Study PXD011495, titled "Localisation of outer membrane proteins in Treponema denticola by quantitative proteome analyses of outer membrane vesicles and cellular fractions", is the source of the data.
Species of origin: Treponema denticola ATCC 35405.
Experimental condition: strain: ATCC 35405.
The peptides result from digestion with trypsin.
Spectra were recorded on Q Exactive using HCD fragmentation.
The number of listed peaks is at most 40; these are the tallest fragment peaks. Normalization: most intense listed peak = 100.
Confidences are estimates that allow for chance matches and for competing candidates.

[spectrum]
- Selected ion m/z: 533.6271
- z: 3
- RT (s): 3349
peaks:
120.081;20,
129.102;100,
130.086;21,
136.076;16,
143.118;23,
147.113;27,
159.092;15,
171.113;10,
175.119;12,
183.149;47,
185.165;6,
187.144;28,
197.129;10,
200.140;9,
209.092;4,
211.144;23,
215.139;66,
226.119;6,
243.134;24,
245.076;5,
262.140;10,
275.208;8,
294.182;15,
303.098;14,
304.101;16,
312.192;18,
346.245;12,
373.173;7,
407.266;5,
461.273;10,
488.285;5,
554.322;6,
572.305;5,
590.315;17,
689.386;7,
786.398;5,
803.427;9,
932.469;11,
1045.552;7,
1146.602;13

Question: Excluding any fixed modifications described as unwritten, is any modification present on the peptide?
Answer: No, there is none to report.

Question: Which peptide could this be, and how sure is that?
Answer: IEPLTLENVEDAKK
Confidence: 0.99
Other possibilities: none in contention

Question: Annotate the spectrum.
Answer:
  129.102 y1-H2O
  215.139 a2
  147.113 y1
  243.134 b2
  130.086 y1-NH3
  312.192 a3
  590.315 y5
  1146.602 y10
  346.245 y3
  932.469 y8
  461.273 y4
  803.427 y7
  275.208 y2
  1045.552 y9
  689.386 y6
  554.322 b5
  572.305 y5-H2O
  786.398 y7-NH3

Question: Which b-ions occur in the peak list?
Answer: b2 and b5.